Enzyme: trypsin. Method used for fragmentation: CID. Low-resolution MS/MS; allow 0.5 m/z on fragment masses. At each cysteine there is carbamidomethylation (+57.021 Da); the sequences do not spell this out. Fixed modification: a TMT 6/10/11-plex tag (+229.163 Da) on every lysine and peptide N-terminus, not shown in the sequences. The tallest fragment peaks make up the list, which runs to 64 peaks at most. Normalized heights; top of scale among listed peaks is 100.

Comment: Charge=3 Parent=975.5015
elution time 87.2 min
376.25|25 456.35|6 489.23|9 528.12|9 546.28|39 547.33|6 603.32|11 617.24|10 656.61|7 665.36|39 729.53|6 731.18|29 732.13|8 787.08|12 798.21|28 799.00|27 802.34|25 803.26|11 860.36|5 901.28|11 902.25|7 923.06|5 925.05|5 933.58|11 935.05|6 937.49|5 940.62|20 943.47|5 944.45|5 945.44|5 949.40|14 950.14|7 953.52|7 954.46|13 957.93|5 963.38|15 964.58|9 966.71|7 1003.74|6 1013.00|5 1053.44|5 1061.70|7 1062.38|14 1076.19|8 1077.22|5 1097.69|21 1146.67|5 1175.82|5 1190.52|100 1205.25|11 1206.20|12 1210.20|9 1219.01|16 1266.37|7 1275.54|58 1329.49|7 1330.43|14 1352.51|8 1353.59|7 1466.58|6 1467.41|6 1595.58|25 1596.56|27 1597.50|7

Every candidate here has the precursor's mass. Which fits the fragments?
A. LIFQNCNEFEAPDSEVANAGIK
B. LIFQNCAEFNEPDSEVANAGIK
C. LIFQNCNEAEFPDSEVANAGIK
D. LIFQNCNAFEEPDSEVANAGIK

Choice B, LIFQNCAEFNEPDSEVANAGIK. Matching b and y ions: 13 for A, 21 for B, 14 for C and 16 for D.

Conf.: very high, 99%
Assignments: 1190.52 [b19^2], 1275.54 [b21^2], 665.36 [y11^2], 546.28 [y3], 731.18 [y5 or b4], 798.21 [b11^2], 1596.56 [b11 iso1], 802.34 [y6], 376.25 [y1], 1595.58 [b11], 1097.69 [y18^2 or b17^2], 1219.01 [b20^2], 1062.38 [b16^2], 787.08 [y13^2], 603.32 [b3], 803.26 [y6 iso1], 901.28 [y7], 1205.25 [b8], 617.24 [y4], 489.23 [y2], 528.12 [y3-H2O], 1352.51 [b9], 1076.19 [b7], 1353.59 [b9 iso1], 1329.49 [y11], 902.25 [y7 iso1], 1466.58 [b10], 456.35 [b2], 1467.41 [b10 iso1], 547.33 [y3 iso1], 860.36 [y14^2], 1077.22 [b7 iso1], 925.05 [y15^2]